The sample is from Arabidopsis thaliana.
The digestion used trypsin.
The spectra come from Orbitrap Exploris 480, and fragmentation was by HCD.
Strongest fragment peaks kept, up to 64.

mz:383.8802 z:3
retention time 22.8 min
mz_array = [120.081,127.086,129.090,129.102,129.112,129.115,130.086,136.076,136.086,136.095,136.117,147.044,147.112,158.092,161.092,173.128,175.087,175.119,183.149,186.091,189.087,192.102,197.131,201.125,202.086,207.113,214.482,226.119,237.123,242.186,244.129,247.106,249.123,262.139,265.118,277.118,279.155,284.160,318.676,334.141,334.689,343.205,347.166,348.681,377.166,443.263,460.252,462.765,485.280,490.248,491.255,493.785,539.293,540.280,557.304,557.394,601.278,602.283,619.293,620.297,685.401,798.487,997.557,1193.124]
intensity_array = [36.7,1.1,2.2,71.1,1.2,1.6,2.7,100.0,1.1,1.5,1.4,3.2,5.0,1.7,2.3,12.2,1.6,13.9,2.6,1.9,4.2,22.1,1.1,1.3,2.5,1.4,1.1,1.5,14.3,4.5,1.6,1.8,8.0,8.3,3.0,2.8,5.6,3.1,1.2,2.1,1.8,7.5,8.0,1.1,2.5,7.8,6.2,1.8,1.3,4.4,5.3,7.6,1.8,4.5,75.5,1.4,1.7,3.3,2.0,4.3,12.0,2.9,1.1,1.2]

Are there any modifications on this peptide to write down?
No, there is none to report.

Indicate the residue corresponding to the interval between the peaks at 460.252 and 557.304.
Spacing 97.052 -> proline (P), residue mass 97.053.

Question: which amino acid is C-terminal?
Arginine, symbol R.

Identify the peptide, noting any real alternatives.
#1 YTSIKPLGDR, confident, 99%

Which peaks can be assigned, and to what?
175.119: y1
347.166: y3
460.252: y4
557.304: y5
279.155: y5^2
685.401: y6
343.205: y6^2
798.487: y7
443.263: y8^2
493.785: y9^2
265.118: b2
158.092: y1-NH3
539.293: y5-H2O
540.280: y5-NH3
334.689: y6-NH3^2
485.280: y9-NH3^2
247.106: b2-H2O
334.141: b3-H2O
237.123: a2
161.092: int TS-CO
173.128: int SI-CO
189.087: int TS
201.125: int SI
242.186: int IK
129.115: imm(R)
136.076: imm(Y)